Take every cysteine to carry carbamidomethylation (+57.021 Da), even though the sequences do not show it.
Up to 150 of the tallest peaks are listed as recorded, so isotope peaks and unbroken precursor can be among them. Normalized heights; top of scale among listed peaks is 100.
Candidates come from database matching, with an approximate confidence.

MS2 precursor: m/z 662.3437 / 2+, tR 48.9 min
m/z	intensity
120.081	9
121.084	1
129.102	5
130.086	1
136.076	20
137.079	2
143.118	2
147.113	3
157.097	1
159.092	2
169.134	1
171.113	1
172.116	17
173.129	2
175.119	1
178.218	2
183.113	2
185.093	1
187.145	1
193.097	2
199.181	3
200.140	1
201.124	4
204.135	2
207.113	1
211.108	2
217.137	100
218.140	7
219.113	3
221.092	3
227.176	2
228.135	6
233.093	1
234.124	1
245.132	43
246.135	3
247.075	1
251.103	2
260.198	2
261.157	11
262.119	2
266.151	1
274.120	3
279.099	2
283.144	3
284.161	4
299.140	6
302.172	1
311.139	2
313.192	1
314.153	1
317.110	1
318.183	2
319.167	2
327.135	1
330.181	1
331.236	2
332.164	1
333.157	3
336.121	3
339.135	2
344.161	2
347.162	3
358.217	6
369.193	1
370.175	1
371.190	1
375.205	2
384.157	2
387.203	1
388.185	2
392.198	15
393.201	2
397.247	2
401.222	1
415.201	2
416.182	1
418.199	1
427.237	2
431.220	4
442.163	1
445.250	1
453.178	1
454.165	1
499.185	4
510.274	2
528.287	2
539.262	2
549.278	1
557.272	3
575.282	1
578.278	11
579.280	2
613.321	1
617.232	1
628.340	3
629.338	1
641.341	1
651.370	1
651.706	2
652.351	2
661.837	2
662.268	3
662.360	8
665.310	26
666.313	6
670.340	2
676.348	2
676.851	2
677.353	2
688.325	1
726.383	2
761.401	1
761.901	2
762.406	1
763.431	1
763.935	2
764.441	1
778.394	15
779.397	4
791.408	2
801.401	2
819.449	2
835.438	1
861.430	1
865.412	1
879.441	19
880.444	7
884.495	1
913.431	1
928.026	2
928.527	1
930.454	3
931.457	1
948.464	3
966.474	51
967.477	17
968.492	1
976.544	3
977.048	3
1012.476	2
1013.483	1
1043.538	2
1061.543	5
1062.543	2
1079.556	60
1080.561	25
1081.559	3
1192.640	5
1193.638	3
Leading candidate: MILSTISWMGGK
ID confidence: 99%
Mods: none
Monoisotopic mass: 1322.6727 Da
Error: +0.1 ppm
Protein match: Cell cycle control protein 50A (TMEM30A, Q9NV96)
Precursor neutral mass: 1322.673 Da
Residues the ladder does not order: none
Ion assignments: 147.113 is y1 +K, 204.135 is y2 +G, 261.157 is y3 +G, 392.198 is y4 +M, 578.278 is y5 +W, 665.310 is y6 +S, 333.157 is y6 2+, 778.394 is y7 +I, 879.441 is y8 +T, 966.474 is y9 +S, 1079.556 is y10 +L, 1192.640 is y11 +I, 245.132 is b2 +MI, 358.217 is b3 +L, 445.250 is b4 +S, 129.102 is y1-H2O, 130.086 is y1-NH3, 861.430 is y8-H2O, 431.220 is y8-H2O 2+, 948.464 is y9-H2O, 1061.543 is y10-H2O, 427.237 is b4-H2O, 528.287 is b5-H2O, 217.137 is a2, 173.129 is int LS-CO, 183.113 is int LS-H2O, 199.181 is int IL-CO, 201.124 is int LS, 227.176 is int IL, 274.120 is int SW, 284.161 is int LST-H2O, 302.172 is int LST, 369.193 is int ISW-H2O, 387.203 is int ISW, 159.092 is imm. W, 218.140 is a2 M+1, 246.135 is b2 M+1, 393.201 is y4 M+1, 579.280 is y5 M+1, 666.313 is y6 M+1, 779.397 is y7 M+1, 880.444 is y8 M+1, 967.477 is y9 M+1, 1062.543 is y10-H2O M+1, 1080.561 is y10 M+1, 1081.559 is y10 M+2, 1193.638 is y11 M+1

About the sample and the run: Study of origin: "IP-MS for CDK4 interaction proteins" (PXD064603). Source species: Homo sapiens. Recorded for this sample: strain: HEK-293T; material: cells; genotype: Flag-CDK4 overexpression; treatment: anti-Flag immunoprecipitation; time: 48 h after transfection; extract: Flag M2-agarose pull-down, SDS-PAGE. Proteins were cut into peptides with trypsin. Instrument: Orbitrap Fusion Lumos; fragmentation: HCD.